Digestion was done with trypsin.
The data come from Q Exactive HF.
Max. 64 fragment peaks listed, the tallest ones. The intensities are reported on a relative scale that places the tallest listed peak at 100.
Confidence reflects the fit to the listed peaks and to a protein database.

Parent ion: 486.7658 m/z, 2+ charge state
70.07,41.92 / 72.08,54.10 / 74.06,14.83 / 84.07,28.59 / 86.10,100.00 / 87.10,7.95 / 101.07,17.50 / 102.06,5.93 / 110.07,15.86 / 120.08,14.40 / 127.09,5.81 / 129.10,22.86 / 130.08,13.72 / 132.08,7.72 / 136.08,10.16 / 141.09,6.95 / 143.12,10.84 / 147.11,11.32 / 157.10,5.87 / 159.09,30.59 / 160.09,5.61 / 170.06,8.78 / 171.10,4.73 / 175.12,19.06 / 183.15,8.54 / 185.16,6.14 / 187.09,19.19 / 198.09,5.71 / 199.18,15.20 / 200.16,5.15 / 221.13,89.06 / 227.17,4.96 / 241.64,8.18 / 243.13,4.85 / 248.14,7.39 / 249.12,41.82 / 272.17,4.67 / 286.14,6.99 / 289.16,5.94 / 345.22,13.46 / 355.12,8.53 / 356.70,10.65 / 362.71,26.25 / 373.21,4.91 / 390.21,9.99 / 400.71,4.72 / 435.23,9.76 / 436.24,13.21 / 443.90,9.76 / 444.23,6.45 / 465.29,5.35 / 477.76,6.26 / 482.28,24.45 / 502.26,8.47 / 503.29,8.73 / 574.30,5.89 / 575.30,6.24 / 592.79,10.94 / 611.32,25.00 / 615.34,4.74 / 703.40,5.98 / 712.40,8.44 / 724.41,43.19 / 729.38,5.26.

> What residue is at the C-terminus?
R (arginine).

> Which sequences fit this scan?
TFLEHGIR [99%]

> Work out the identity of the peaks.
a(1) = 74.06; Imm-L/I = 86.10; Imm-H = 110.07; Imm-F = 120.08; y(1) = 175.12; a(2) = 221.13; y(4)²⁺ = 241.64; internal LE = 243.13; b(2) = 249.12; y(3) = 345.22; y(6)²⁺ = 362.71; y(7)²⁺ = 436.24; p-H2O²⁺ = 477.76; y(4) = 482.28; y(5) = 611.32; y(6) = 724.41

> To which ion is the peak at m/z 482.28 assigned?
The ion at m/z 482.28 is y(4), corresponding to the last 4 residues (HGIR), charge 1+.